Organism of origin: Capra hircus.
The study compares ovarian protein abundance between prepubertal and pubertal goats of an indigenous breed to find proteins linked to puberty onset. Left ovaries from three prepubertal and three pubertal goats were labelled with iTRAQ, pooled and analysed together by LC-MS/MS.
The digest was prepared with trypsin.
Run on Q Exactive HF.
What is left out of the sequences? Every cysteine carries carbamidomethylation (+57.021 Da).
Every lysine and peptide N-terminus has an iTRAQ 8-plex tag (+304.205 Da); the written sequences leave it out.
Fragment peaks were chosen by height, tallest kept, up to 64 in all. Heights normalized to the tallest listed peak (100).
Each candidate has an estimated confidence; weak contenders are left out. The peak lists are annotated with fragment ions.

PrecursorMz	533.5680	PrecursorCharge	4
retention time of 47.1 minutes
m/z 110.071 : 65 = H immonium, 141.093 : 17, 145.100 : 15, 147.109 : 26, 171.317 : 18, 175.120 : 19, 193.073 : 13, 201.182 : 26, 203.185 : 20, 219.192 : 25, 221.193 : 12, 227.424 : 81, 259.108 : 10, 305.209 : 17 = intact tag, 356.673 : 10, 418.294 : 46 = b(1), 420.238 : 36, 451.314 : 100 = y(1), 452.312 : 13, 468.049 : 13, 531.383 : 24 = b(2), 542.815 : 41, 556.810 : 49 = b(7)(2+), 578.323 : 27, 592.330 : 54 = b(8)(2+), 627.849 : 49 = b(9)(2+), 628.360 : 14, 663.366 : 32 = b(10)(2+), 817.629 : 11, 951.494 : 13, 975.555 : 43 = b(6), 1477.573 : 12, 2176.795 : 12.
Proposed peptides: {"ILVQGCHAAAELIK": "confident"}
Molecular formula: C81[13C]14H163N25[15N]2O25S; Error: -0.7 ppm; Bond coverage: 8 of 13; Observed mass: 2130.243 Da; Order not shown by the fragments: V3-C6, E11-I13